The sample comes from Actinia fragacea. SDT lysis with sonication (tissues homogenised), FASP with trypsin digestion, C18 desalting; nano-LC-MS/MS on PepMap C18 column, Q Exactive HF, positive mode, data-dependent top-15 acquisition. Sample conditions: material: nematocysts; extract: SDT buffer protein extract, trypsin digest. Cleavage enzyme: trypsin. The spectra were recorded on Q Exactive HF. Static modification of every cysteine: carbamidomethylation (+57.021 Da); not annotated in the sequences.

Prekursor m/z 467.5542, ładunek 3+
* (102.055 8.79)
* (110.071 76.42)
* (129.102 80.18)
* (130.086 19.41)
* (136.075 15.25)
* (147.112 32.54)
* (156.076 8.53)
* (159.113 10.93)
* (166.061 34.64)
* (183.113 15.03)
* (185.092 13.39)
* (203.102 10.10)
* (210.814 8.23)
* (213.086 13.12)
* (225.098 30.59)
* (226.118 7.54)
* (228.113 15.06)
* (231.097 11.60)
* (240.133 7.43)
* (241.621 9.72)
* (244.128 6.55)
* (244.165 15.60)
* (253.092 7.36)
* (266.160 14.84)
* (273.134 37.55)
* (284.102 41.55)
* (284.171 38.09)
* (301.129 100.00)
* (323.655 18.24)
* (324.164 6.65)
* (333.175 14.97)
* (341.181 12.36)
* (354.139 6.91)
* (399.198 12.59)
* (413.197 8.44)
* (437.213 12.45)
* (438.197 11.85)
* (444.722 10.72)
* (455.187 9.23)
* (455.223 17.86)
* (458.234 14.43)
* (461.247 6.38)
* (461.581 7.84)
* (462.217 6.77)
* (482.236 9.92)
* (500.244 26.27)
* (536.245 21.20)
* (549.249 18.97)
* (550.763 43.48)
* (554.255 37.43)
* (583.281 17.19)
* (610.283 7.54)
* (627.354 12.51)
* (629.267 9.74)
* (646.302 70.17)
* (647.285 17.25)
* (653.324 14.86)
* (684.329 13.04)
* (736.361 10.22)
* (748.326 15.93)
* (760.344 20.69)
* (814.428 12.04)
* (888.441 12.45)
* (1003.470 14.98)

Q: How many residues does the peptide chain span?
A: It has 12 residues.

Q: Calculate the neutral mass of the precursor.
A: Taking the proton mass 1.00728 off the m/z and then multiplying by 3 gives 1399.641 Da.

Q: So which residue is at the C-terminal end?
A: It is lysine (K).

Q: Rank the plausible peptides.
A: YHPDKNPSEGEK (very high)

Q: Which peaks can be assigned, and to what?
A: 147.112: y1; 333.175: y3; 462.217: y4; 549.249: y5; 646.302: y6; 323.655: y6++; 760.344: y7; 888.441: y8; 444.722: y8++; 1003.470: y9; 550.763: y10++; 413.197: y11+++; 301.129: b2; 129.102: y1-H2O; 130.086: y1-NH3; 610.283: y11-H2O++; 273.134: a2; 185.092: PS internal; 213.086: PD internal; 244.128: DK internal; 341.181: PDK internal; 455.223: PDKN internal; 102.055: imm(E); 110.071: imm(H); 136.075: imm(Y)